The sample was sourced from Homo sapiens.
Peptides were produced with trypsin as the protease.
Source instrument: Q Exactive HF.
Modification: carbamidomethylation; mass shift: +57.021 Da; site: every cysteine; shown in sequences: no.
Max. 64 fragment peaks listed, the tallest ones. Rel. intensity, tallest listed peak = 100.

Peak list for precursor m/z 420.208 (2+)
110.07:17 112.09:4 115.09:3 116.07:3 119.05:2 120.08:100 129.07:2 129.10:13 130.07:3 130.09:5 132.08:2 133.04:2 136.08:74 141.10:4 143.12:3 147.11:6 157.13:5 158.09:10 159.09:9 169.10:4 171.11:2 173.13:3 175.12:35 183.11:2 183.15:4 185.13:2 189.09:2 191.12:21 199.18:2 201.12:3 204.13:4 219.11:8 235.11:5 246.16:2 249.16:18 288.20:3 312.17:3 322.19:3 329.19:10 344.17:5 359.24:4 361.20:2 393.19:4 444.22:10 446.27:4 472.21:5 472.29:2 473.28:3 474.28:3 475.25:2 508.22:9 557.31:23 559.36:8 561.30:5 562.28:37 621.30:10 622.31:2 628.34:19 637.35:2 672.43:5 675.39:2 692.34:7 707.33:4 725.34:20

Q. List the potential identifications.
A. FALDM[Oxidation]AR
How sure: 99%

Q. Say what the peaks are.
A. 175.12 -> y1, 246.16 -> y2, 393.19 -> y3, 508.22 -> y4, 621.30 -> y5, 692.34 -> y6, 219.11 -> b2, 158.09 -> y1-NH3, 329.19 -> y3-CH4SO, 444.22 -> y4-CH4SO, 557.31 -> y5-CH4SO, 628.34 -> y6-CH4SO, 191.12 -> a2, 112.09 -> imm. R-NH3, 120.08 -> imm. F